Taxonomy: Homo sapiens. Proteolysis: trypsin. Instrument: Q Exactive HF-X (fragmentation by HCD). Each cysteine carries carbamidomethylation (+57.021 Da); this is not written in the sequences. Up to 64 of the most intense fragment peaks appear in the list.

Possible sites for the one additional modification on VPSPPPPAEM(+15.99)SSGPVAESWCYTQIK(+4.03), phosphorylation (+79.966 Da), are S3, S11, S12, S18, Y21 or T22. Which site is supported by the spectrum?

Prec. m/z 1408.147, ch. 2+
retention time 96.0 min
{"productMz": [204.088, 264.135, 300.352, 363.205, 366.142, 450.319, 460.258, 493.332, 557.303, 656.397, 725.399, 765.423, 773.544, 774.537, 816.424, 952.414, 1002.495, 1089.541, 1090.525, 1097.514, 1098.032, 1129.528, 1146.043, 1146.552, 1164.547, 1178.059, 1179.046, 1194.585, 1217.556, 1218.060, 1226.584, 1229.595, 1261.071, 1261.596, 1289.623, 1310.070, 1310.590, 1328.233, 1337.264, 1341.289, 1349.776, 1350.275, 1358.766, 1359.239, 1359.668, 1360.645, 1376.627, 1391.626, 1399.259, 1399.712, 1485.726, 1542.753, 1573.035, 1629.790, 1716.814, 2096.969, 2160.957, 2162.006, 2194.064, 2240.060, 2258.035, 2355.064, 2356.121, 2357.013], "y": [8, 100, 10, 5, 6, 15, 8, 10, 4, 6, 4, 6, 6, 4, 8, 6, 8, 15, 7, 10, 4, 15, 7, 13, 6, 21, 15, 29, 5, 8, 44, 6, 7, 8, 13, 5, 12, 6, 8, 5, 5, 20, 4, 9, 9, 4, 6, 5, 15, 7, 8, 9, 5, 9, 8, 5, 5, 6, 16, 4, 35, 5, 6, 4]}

The signal assigned to y_21 2+ at 1178.059, y_22 2+ at 1226.584 and y_20 at 2258.035 is compatible with S3 and not with S11. Evidence: y_21 2+ at 1178.059, y_22 2+ at 1226.584 and y_20 at 2258.035. Fits S3. Does not fit S12. y_21 2+ at 1178.059, y_22 2+ at 1226.584 and y_20 at 2258.035 can be explained by S3 but not by S18. With the modification at S3, the peptide reads VPS(+79.97)PPPPAEM(+15.99)SSGPVAESWCYTQIK(+4.03).

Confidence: 0.99
Ions assigned: 493.33: y_4; 656.40: y_5; 816.42: y_6; 1002.50: y_7; 1089.54: y_8; 1289.62: y_10; 1485.73: y_12; 1542.75: y_13; 1629.79: y_14; 1716.81: y_15; 2160.96: y_19; 2258.04: y_20; 1129.53: y_20 2+; 2355.06: y_21; 1178.06: y_21 2+; 1226.58: y_22 2+; 1310.07: y_23 2+; 952.41: b_9; 2240.06: y_20-H2O; 1194.59: y_22-CH4SO 2+; 1217.56: y_22-H2O 2+; 1218.06: y_22-NH3 2+; 1261.07: y_23-H3PO4 2+; 363.21: b_4-H3PO4; 460.26: b_5-H3PO4; 557.30: b_6-H3PO4; 725.40: b_8-H3PO4